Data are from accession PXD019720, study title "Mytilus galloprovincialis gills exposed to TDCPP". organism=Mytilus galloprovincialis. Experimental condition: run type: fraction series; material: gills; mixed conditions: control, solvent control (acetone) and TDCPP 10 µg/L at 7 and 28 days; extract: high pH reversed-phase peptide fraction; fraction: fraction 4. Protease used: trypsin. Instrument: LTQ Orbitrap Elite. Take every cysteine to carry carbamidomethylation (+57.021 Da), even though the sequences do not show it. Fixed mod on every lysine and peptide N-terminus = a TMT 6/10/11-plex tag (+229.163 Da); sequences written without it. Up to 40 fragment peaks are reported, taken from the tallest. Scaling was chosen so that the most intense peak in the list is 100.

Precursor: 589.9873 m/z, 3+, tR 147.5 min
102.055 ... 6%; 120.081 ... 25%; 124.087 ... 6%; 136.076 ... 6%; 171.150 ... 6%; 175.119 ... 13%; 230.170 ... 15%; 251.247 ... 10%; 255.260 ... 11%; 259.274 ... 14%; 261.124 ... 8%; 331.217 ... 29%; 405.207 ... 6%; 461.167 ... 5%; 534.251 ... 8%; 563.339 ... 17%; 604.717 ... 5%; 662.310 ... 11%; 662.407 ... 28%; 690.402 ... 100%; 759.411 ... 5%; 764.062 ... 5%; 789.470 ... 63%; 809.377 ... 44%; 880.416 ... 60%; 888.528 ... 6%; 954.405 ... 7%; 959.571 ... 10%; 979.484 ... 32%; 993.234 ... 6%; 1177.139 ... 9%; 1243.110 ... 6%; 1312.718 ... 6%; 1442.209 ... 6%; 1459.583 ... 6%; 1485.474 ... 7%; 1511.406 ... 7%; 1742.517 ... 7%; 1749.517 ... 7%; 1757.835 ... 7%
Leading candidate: TPYVVVAFQETER (prob. 0.99)
Modified residues: only the fixed ones
Chemical formula: C78[13C]4H127N18[15N]O24
Calculated monoisotopic mass: 1766.9406 Da
Precursor error: -0.3 ppm
Explained intensity: 76%
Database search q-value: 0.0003
Measured neutral mass: 1766.940 Da
Assigned peaks: b4 690.402, b5 789.470, y7 880.416, y6 809.377, y8 979.484, b1 331.217, a4 662.407, imm F 120.081, a3 563.339, whole tag 230.170, y1 175.119, y5 662.310, b7 959.571, y4 534.251, internal PY 261.124, imm E 102.055, y3 405.207, imm Y 136.076, b6 888.528